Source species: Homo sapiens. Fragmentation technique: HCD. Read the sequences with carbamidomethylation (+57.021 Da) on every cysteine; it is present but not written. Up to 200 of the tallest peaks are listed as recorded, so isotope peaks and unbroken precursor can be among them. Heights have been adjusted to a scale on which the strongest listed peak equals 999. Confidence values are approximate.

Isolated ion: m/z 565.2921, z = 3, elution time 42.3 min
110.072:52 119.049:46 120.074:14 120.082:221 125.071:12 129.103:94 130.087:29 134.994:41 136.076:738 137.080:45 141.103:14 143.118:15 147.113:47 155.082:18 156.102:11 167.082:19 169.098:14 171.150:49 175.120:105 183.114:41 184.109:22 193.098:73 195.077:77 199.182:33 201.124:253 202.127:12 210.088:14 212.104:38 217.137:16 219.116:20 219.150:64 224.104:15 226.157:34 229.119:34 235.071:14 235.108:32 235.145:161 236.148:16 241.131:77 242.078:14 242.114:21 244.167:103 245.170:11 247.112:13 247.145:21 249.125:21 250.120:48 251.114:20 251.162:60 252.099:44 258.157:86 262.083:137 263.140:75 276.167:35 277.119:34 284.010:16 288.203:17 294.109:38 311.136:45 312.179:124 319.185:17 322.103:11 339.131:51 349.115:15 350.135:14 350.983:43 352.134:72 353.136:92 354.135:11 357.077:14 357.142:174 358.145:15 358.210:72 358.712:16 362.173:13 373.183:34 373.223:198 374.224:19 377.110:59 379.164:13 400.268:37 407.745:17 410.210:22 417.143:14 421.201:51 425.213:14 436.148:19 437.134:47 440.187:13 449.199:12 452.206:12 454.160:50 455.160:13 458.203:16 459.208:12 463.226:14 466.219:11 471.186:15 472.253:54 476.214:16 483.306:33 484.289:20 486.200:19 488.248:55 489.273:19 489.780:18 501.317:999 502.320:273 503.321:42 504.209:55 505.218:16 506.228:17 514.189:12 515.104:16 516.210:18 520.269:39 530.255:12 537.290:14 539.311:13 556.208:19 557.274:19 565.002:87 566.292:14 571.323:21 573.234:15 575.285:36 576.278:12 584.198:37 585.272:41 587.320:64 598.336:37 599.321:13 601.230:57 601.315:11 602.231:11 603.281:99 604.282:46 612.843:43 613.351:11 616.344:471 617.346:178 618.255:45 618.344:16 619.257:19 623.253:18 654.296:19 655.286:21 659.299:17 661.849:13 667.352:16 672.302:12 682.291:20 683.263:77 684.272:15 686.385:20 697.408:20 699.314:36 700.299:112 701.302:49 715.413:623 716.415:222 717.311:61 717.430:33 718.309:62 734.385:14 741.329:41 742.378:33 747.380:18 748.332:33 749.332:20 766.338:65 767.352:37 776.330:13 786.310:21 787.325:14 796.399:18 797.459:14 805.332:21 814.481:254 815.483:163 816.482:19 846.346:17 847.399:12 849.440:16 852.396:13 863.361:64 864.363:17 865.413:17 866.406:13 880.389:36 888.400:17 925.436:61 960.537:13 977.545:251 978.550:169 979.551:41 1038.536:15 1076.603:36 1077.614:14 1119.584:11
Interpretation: NPGSDFVYVVDTRPK - 99%
Modified residues: none | Chemical formula: C76H116N20O24 | Theoretical neutral mass: 1692.8471 Da | Mass error: +4.3 ppm | Matched intensity: 65% | Backbone bonds with an ion: 11 of 14 | Measured neutral mass: 1692.854 Da
Annotated peaks:
ion	m/z
y1+	147.11
y2+	244.17
y3+	400.27
y4+	501.32
y4++	251.16
y5+	616.34
y6+	715.41
y6++	358.21
y7+	814.48
y7++	407.75
y8+	977.55
y8++	489.27
b2+	212.10
b5+	471.19
b6+	618.26
b8+	880.39
y1-H2O+	129.10
y1-NH3+	130.09
y2-H2O+	226.16
y4-H2O+	483.31
y4-NH3+	484.29
y5-H2O+	598.34
y5-NH3+	599.32
y6-H2O+	697.41
y7-NH3+	797.46
b2-NH3+	195.08
b3-H2O+	251.11
b3-NH3+	252.10
b4-NH3+	339.13
b5-NH3+	454.16
b6-NH3+	601.23
b7-H2O+	699.31
b7-NH3+	700.30
b8-NH3+	863.36
a2+	184.11
a3+	241.13
a8+	852.40
internal PG	155.08
internal FV-CO	219.15
internal PGS-H2O	224.10
internal VY-CO	235.15
internal PGS	242.11
internal FV	247.15
internal TR	258.16
internal VY	263.14
internal SDF	350.14
internal PGSD	357.14
internal DFV	362.17
internal DTR	373.18
internal FVY	410.21
internal VDTR	472.25
internal PGSDF	504.21
internal PGSDFV	603.28
F immonium	120.08
Y immonium	136.08
Y immonium iso1	137.08
internal VY-CO iso1	236.15
y2+ iso1	245.17
internal PGSD iso1	358.15
y6++ iso1	358.71
b5-NH3+ iso1	455.16
y4+ iso1	502.32
y4+ iso2	503.32
b6-NH3+ iso1	602.23
internal PGSDFV iso1	604.28
y5+ iso1	617.35
y5+ iso2	618.34
b6+ iso1	619.26
b7-NH3+ iso1	701.30
y6+ iso1	716.42
y7+ iso1	815.48
y7+ iso2	816.48
b8-NH3+ iso1	864.36
y8+ iso1	978.55
y8+ iso2	979.55